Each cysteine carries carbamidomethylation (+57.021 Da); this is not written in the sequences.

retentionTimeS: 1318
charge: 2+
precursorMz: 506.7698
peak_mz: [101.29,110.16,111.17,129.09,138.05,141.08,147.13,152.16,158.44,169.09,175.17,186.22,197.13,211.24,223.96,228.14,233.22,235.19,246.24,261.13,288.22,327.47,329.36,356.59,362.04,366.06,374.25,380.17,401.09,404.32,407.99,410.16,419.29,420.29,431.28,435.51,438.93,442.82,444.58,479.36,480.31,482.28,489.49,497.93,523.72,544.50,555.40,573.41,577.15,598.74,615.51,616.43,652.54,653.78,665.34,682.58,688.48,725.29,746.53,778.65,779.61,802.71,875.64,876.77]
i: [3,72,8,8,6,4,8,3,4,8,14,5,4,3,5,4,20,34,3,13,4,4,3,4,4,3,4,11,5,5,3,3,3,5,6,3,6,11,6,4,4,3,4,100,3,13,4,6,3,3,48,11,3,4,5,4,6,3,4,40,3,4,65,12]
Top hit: HPYAGIQAR
Reliability: 99%
Elemental formula: C45H69N15O12 | Theoretical neutral mass: 1011.5250 Da | Cleavages seen: 7 of 8 | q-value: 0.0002 | Protein match: Protein kinase domain-containing protein (DR_2546, Q9RRE6) | Protein positions: 222-230 | Protein's organism: Deinococcus radiodurans
Peak identities: [(175.17, "y(1)"), (235.19, "b(2)"), (246.24, "y(2)"), (374.25, "y(3)"), (380.17, "b(3)-H2O"), (497.93, "precursor-H2O++"), (544.50, "y(5)"), (615.51, "y(6)"), (616.43, "y(6) isotope"), (778.65, "y(7)"), (779.61, "y(7) isotope"), (875.64, "y(8)"), (876.77, "y(8) isotope")]

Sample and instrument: enzyme=trypsin. Which fragmentation method? HCD. Fragment m/z values are accurate only to about 0.5.